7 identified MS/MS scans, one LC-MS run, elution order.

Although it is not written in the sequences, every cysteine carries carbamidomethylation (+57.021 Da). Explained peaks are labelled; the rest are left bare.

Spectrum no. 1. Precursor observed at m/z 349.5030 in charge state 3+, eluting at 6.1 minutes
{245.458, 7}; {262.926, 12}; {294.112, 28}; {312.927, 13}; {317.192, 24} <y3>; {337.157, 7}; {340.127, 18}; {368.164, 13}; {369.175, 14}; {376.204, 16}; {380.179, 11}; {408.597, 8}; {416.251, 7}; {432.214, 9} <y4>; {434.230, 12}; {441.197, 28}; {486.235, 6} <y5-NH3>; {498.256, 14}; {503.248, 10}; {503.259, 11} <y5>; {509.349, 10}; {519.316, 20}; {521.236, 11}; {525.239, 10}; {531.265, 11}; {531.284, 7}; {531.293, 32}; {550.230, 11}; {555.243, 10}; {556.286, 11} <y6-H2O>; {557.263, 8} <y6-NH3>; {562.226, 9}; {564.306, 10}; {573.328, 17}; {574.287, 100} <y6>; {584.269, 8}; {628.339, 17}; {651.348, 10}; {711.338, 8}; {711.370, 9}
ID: SFTHAADAAR, probable, 90%
Measured neutral mass: 1045.487 Da

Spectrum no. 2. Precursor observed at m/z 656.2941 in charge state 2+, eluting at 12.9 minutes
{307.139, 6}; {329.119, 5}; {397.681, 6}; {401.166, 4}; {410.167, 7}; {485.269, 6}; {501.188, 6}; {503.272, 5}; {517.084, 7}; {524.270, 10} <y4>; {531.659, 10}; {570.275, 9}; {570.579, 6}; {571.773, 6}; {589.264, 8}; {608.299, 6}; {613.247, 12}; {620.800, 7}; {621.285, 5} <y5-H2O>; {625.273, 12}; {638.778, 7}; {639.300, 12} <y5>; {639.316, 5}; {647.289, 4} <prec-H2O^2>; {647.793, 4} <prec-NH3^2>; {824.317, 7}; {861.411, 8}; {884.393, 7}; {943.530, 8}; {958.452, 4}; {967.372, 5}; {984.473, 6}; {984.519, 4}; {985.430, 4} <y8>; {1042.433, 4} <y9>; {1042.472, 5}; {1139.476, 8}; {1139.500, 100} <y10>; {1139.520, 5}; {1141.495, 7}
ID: ATPGSQMDETFK, probable, 90%
Species: Caulobacter vibrioides
Measured neutral mass: 1310.574 Da

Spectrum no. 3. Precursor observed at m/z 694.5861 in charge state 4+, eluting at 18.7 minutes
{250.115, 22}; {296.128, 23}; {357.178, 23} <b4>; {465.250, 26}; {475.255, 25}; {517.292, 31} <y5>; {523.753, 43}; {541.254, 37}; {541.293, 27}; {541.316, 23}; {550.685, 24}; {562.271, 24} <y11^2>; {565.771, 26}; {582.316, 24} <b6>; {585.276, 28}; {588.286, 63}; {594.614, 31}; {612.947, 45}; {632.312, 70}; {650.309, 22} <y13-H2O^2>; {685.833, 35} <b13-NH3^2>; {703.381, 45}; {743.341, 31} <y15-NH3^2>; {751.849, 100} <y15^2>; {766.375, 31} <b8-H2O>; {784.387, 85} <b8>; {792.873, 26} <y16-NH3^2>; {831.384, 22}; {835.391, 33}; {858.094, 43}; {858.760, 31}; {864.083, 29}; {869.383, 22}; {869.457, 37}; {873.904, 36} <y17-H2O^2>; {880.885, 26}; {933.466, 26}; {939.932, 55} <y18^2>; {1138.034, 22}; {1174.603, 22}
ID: DAGLKPSDINYVNAHGTSTMADGIEAK, probable, 90%
Species: Caulobacter vibrioides
Measured neutral mass: 2774.315 Da

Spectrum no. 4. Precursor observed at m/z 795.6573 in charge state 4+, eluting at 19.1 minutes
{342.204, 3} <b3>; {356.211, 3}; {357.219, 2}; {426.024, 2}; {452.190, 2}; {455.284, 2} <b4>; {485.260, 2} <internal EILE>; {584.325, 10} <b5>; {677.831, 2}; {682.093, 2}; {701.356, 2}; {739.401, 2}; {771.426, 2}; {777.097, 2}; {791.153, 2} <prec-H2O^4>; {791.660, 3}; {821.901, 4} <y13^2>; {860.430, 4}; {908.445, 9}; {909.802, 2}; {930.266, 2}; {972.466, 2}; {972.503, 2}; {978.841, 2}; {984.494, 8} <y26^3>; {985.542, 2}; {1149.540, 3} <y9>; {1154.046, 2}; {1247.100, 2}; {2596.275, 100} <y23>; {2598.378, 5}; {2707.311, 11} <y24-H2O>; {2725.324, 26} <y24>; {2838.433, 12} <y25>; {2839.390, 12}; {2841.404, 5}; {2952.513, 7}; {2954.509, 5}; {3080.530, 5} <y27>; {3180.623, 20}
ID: VEILEPGDTGLIKGDHLDKPEFDKEQEK, probable, 90%
Species: Caulobacter vibrioides
Measured neutral mass: 3178.600 Da

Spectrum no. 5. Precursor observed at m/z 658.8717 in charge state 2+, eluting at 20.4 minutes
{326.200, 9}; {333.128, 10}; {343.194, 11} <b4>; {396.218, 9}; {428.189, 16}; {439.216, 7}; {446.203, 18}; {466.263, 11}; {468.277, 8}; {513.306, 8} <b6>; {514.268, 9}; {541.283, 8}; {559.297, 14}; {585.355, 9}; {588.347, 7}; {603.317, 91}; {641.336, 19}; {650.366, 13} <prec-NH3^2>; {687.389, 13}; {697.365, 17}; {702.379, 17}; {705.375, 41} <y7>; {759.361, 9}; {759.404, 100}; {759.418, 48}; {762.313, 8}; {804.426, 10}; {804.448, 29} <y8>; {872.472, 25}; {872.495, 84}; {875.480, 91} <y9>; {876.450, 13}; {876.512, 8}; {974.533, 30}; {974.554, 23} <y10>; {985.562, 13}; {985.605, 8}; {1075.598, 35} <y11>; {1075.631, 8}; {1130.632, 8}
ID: AAVTVAVTADLTGK, probable, 90%
Species: Caulobacter vibrioides
Measured neutral mass: 1315.729 Da

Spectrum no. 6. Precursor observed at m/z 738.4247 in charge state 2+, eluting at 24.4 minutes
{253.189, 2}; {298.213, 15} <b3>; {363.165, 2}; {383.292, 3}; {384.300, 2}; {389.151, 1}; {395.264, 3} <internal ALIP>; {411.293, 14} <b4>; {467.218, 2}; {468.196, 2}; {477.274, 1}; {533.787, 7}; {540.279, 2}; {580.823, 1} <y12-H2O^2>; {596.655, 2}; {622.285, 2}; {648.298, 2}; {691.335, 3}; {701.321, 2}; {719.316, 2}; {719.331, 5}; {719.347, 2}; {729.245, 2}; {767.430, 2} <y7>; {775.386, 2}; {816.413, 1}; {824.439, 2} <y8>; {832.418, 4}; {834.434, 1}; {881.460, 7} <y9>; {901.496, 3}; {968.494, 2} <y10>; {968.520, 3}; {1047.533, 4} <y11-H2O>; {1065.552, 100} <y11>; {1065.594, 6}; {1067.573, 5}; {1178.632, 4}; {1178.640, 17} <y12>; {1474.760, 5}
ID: IALIPSGGYSVAISK, probable, 90%
Species: Caulobacter vibrioides
Measured neutral mass: 1474.835 Da

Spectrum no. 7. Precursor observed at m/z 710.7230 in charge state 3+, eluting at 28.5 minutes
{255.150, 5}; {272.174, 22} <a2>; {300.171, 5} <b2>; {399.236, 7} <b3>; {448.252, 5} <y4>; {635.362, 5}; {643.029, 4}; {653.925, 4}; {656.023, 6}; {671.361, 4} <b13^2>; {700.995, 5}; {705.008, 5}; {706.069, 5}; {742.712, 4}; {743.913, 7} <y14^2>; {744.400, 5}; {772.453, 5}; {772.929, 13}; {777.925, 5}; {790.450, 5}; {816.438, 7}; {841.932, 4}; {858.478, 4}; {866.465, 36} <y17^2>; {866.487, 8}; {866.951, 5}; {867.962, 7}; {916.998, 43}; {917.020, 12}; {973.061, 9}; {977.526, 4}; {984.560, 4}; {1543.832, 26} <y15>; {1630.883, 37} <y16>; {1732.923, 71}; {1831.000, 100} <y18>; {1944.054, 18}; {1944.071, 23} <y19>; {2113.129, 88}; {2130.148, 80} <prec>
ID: WLVTSGLNAGDKVIVEGLMK, probable, 90%
Species: Caulobacter vibrioides
Measured neutral mass: 2129.147 Da

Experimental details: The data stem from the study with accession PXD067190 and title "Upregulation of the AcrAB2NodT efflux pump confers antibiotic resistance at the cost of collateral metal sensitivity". The origin of the sample is Caulobacter vibrioides. The study asks what physiological cost comes from constitutive upregulation of the AcrAB2NodT efflux pump in a Caulobacter vibrioides tipR deletion mutant, which is sensitive to copper and other transition metals. Whole-cell proteomes of exponential-phase cultures, treated with copper for one hour, were analysed by LC-MS/MS. Protease: trypsin. Instrument of acquisition: timsTOF Pro.